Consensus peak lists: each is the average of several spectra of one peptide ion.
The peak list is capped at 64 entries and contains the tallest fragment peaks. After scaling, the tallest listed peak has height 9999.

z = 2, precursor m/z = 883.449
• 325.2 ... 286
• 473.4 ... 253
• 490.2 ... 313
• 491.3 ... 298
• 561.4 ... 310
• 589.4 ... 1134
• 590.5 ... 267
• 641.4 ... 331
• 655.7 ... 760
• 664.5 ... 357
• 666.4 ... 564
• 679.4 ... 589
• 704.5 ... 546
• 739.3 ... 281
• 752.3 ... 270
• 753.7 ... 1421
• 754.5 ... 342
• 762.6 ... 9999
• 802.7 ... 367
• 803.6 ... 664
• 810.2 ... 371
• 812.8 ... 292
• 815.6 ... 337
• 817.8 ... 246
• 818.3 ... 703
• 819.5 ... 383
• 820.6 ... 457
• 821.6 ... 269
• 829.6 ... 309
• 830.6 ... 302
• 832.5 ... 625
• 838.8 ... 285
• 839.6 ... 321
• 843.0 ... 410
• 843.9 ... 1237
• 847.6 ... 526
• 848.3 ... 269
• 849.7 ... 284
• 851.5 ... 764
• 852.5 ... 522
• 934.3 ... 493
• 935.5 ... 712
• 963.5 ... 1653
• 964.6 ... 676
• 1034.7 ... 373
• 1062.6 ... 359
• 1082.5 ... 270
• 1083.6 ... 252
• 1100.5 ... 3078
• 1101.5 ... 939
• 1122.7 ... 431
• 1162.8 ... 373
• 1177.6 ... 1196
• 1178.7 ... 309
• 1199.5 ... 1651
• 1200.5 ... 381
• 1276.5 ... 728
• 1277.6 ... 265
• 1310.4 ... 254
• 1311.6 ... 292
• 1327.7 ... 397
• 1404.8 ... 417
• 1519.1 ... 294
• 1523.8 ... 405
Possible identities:
1. LEPVQVHMQDVQNTK 0.99
Mods: none; Chemical formula: C75H124N22O25S; Calculated mass: 1764.8829 Da; Intensity explained: 62%; Cleavages seen: 10 of 14; From protein: 3'(2'),5'-bisphosphate nucleotidase (tol1, O94505); Organism: Schizosaccharomyces pombe; Order taken from the database: L1-E2, P3-V4, N13-K15
Annotation:
y4 490.2
y5 589.4
y5 isotope 590.5
y11++ 664.5
b6 666.4
y6 704.5
y13-H2O++ 753.7
y13++ 762.6
b7 803.6
y7 832.5
y8 963.5
y8 isotope 964.6
b9 1062.6
y9-H2O 1082.5
y9 1100.5
y9 isotope 1101.5
b10 1177.6
b10 isotope 1178.7
y10 1199.5
y10 isotope 1200.5
y11 1327.7
b12 1404.8
y13 1523.8

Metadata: Source organism: Schizosaccharomyces pombe. Tandem mass spectra were obtained by CID. Fragment m/z values are accurate only to about 0.5.